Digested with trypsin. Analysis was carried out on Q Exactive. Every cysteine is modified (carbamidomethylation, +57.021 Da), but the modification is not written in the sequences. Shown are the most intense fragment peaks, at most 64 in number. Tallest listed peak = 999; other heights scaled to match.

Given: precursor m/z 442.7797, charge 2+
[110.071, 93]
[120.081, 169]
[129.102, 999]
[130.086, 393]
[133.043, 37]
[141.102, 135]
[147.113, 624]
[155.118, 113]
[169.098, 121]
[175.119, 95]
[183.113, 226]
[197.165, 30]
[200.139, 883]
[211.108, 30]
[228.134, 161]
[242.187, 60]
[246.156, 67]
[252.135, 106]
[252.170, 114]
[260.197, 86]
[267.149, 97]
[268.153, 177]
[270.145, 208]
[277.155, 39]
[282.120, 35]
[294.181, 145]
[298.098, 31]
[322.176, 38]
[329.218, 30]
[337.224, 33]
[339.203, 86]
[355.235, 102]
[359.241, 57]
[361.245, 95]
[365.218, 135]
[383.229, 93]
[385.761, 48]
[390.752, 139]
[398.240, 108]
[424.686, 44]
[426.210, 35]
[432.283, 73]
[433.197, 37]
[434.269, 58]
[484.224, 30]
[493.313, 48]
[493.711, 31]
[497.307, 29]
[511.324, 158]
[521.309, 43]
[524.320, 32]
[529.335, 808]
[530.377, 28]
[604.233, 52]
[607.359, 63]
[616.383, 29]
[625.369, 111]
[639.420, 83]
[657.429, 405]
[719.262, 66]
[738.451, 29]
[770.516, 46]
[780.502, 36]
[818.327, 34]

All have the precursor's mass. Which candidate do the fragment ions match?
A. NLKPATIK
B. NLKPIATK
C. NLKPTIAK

Final answer: A, NLKPATIK. Matched fragment ions of the b and y series: 13 for A, 9 for B and 9 for C.

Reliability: 0.90
Marked peaks:
y1-H2O: 129.102
a2: 200.139
y5: 529.335
y1: 147.113
y6: 657.429
y1-NH3: 130.086
internal PAT: 270.145
b2: 228.134
y5-H2O: 511.324
internal PA-CO: 141.102
internal PA: 169.098
b6: 625.369
internal KPAT: 398.240
internal PAT-H2O: 252.135
y3: 361.245
internal PATI: 383.229
y2: 260.197
b3-NH3: 339.203
y6-H2O: 639.420
y4: 432.283
b6-H2O: 607.359
y2-H2O: 242.187
p-NH3++: 434.269
y7++: 385.761
y7: 770.516
b5: 524.320
y6++: 329.218
b2-NH3: 211.108
b7: 738.451